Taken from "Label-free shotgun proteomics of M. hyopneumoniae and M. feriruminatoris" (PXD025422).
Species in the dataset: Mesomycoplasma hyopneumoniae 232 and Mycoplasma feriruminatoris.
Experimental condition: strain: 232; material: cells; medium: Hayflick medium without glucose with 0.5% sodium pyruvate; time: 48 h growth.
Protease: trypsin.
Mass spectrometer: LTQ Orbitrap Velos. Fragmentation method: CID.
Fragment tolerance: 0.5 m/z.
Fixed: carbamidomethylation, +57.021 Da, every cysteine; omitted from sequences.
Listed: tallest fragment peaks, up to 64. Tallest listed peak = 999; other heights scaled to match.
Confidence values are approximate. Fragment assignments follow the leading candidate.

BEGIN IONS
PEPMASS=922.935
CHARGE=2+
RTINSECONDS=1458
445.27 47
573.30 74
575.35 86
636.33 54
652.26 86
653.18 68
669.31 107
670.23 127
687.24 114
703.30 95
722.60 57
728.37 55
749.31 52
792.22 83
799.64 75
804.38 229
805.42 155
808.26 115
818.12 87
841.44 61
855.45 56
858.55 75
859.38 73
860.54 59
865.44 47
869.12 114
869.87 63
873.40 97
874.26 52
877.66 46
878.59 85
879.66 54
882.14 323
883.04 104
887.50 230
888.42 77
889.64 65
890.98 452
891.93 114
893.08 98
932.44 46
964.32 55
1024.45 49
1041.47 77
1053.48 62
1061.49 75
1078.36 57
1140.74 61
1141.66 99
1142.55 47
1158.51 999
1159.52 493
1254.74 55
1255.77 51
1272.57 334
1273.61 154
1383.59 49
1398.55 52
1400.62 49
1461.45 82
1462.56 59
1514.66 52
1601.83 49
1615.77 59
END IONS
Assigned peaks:
- 445.27: b4
- 573.30: b5
- 575.35: y5
- 669.31: b6-H2O
- 670.23: b6-NH3
- 687.24: b6
- 703.30: y6
- 804.38: y7
- 808.26: y14++
- 932.44: y8
- 1024.45: b9-NH3
- 1041.47: b9
- 1061.49: y9
- 1158.51: y10
- 1159.52: y10 13C
- 1272.57: y11
- 1273.61: y11 13C
- 1383.59: y12-NH3
- 1400.62: y12
- 1514.66: y13
- 1615.77: y14
Sequences that fit:
* TQTNQNPEQTQTETPK (99%)
PTMs: none
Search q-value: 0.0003
Organism: Mesomycoplasma hyopneumoniae
Order not shown by the fragments: T1-Q2, T12-K16